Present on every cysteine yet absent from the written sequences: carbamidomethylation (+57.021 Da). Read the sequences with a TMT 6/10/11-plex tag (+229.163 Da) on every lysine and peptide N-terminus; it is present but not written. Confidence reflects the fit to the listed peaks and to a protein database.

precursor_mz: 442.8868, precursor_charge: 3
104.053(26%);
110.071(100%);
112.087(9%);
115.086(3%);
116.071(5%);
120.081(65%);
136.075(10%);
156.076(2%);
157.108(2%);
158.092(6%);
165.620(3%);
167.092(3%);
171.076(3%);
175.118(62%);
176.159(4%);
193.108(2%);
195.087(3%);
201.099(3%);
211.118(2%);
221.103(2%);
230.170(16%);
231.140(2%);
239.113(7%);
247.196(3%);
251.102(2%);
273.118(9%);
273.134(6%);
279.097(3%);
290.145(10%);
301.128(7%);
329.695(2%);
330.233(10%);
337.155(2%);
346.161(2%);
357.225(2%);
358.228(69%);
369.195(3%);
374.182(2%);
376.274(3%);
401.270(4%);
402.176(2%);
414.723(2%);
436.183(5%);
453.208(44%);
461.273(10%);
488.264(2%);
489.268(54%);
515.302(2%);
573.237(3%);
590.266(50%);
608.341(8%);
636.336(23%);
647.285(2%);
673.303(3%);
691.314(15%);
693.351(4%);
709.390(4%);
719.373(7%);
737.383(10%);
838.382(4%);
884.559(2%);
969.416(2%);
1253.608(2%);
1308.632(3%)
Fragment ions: [(175.118, "y1"), (290.145, "y2"), (453.208, "y3"), (590.266, "y4"), (691.314, "y5"), (346.161, "y5++"), (838.382, "y6"), (969.416, "y7"), (358.228, "b1"), (489.268, "b2"), (636.336, "b3"), (737.383, "b4"), (157.108, "y1-H2O"), (158.092, "y1-NH3"), (273.118, "y2-NH3"), (436.183, "y3-NH3"), (573.237, "y4-NH3"), (673.303, "y5-H2O"), (337.155, "y5-H2O++"), (719.373, "b4-H2O"), (330.233, "a1"), (461.273, "a2"), (608.341, "a3"), (709.390, "a4"), (211.118, "TH-CO internal"), (221.103, "TH-H2O internal"), (239.113, "TH internal"), (251.102, "YD-CO internal"), (273.134, "HY-CO internal"), (279.097, "YD internal"), (301.128, "HY internal"), (402.176, "THY internal"), (104.053, "imm M"), (110.071, "imm H"), (112.087, "imm R-NH3"), (120.081, "imm F"), (136.075, "imm Y"), (230.170, "whole tag")]
Proposed sequence: QMFTHYDR [confident]
Monoisotopic mass: 1325.6389 Da | Error: -0.3 ppm | Explained intensity: 90% | Bonds covered: 7 of 7 | Protein match: Clathrin heavy chain (NEMVEDRAFT_v1g163153, A7RVC0)

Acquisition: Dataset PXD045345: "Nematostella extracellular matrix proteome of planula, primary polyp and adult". organism=Nematostella vectensis. Experimental condition: material: decellularized mesoglea (extracellular matrix). enzyme=trypsin. Data were collected on Q Exactive.